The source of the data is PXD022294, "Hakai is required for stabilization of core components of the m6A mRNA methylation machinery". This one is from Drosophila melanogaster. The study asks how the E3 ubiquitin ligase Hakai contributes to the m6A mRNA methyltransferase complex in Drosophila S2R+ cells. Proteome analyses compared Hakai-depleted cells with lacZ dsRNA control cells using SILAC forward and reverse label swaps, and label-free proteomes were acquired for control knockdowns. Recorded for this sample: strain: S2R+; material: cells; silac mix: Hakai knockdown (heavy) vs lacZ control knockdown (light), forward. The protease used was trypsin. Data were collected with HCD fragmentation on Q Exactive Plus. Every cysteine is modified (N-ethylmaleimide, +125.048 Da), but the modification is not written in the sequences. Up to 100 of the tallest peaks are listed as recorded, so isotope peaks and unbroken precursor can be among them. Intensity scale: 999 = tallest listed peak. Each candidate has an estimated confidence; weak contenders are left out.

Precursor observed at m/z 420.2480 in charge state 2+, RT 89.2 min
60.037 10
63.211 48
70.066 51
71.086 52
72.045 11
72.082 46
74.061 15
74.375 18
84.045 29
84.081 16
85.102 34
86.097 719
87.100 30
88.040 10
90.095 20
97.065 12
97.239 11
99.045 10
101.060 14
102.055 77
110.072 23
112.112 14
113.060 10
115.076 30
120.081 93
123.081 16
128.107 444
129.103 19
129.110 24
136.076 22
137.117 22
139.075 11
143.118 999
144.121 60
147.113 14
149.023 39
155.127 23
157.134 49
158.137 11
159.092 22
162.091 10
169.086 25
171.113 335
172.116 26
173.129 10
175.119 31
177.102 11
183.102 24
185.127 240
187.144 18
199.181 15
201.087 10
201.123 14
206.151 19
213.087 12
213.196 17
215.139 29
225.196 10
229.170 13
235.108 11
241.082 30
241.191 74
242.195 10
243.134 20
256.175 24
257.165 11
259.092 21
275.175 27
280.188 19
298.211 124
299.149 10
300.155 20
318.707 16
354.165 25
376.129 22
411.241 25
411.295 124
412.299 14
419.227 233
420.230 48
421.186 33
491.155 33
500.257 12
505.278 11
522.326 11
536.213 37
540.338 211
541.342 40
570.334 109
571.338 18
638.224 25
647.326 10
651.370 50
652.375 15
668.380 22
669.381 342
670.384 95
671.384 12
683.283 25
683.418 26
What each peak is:
185.127	y1
298.211	y2
411.295	y3
540.338	y4
669.381	y5
171.113	b2
300.155	b3
522.326	y4-18
651.370	y5-18
143.118	a2
411.241	parent-18^2
215.139	internal LE-28
241.082	internal EE-18
243.134	internal LE
259.092	internal EE
84.045	immonium E-18
86.097	immonium L/I
102.055	immonium E
87.100	immonium L/I+i
144.121	a2+i
172.116	b2+i
412.299	y3+i
541.342	y4+i
652.375	y5-18+i
670.384	y5+i
671.384	y5+2i
Sequences that fit: {"GLEELLR[Label:13C(6)15N(4)]": 0.98}
Modifications: a heavy SILAC label on R7; Molecular formula: C30[13C]6H64N6[15N]4O12; Theoretical neutral mass: 838.4788 Da; Mass error: +3.2 ppm; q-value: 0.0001; Order taken from the database: G1-L2